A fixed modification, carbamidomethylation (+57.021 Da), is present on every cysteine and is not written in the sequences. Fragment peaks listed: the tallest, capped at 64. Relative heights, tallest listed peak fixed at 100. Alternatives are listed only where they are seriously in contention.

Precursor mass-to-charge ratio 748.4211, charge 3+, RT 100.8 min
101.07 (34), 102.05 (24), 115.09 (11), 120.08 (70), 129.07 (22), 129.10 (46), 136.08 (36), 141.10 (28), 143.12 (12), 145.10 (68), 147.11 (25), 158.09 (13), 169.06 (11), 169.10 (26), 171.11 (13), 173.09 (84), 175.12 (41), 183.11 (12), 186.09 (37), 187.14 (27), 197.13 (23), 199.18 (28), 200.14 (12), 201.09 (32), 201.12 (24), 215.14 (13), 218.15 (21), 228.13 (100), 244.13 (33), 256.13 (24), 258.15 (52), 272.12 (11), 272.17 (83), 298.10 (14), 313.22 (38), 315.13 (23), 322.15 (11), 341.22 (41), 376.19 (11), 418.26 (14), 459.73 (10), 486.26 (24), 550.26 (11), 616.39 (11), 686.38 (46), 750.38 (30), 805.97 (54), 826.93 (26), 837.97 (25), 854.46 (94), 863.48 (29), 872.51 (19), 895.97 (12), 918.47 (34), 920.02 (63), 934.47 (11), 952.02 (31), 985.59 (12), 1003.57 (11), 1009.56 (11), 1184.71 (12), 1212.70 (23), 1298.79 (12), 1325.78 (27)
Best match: GGLILDIGLRGFLPASLVEM(+15.99)R
Reliability: highly likely, 90%
Mods: oxidation on M20
Elemental formula: C101H171N27O28S
Precursor error: -4.1 ppm
Cleavages seen: 9 of 20
Protein match: Small ribosomal subunit protein bS1 (rpsA, Q9S2K5)
Location: 139-159
Organism: Streptomyces coelicolor
Observed mass: 2242.241 Da
Order not shown by the fragments: G1-L3, L5-D6, I7-F12, P14-A15, S16-L17, V18-E19
Assignments:
| m/z | ion |
|---|---|
| 175.12 | y1+ |
| 322.15 | y2+ |
| 550.26 | y4+ |
| 750.38 | y6+ |
| 918.47 | y8+ |
| 459.73 | y8++ |
| 837.97 | y15++ |
| 952.02 | y17++ |
| 228.13 | b3+ |
| 341.22 | b4+ |
| 1212.70 | b12+ |
| 1325.78 | b13+ |
| 158.09 | y1-NH3+ |
| 258.15 | y2-CH4SO+ |
| 486.26 | y4-CH4SO+ |
| 686.38 | y6-CH4SO+ |
| 854.46 | y8-CH4SO+ |
| 805.97 | y15-CH4SO++ |
| 920.02 | y17-CH4SO++ |
| 200.14 | a3+ |
| 313.22 | a4+ |
| 1184.71 | a12+ |
| 256.13 | int. PAS |
| 102.05 | immonium E |
| 120.08 | immonium F |

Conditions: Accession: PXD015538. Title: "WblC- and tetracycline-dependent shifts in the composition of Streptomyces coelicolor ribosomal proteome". Sample species: Streptomyces coelicolor A3(2). Sample conditions: strain: A3(2); material: 70S ribosome fraction; genotype: wild type; treatment: untreated. Cleaved with trypsin. Recorded with HCD fragmentation (instrument: Q Exactive).